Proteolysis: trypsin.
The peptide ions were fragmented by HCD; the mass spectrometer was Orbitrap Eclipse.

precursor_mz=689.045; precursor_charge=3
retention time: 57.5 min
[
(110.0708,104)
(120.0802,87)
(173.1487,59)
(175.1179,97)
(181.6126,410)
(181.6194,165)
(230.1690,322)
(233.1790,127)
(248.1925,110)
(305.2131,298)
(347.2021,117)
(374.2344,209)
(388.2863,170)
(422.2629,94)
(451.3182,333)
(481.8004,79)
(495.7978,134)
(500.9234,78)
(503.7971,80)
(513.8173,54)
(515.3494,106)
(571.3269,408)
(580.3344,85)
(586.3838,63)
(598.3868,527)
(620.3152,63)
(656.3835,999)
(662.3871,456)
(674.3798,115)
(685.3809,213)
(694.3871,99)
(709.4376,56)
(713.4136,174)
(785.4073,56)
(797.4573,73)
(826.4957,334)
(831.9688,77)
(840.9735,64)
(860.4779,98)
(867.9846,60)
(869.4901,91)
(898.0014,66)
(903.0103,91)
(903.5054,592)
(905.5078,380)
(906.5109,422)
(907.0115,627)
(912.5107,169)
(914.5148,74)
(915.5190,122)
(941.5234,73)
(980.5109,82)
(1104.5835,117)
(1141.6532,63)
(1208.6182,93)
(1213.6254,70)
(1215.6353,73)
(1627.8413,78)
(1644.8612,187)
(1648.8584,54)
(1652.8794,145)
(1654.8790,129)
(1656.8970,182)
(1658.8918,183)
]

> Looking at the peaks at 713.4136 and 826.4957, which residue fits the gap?
The residue matching the gap of 113.0821 is leucine or isoleucine (L/I), residue mass 113.0841.

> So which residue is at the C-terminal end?
Lysine, symbol K.

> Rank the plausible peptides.
[TMTpro]-S[Phospho]GK[TMTpro]YDLDFK[TMTpro] 99%

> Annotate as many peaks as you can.
* 451.3182 = y1
* 598.3868 = y2
* 713.4136 = y3
* 826.4957 = y4
* 941.5234 = y5
* 1104.5835 = y6
* 797.4573 = y8^2
* 620.3152 = b5^2
* 513.8173 = b4-H3PO4^2
* 1141.6532 = b5-H3PO4
* 571.3269 = b5-H3PO4^2
* 685.3809 = b7-H3PO4^2
* 656.3835 = parent-H3PO4^3
* 120.0802 = immonium F
* 305.2131 = whole tag

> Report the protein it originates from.
Alpha-enolase (ENO1, P06733), residues 254 to 262.

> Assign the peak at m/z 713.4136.
The peak at m/z 713.4136 is y3: the last 3 residues (DFK), charge 1+.

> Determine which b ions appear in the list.
b5.

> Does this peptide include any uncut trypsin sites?
The chain stayed uncut after K3, which makes 1.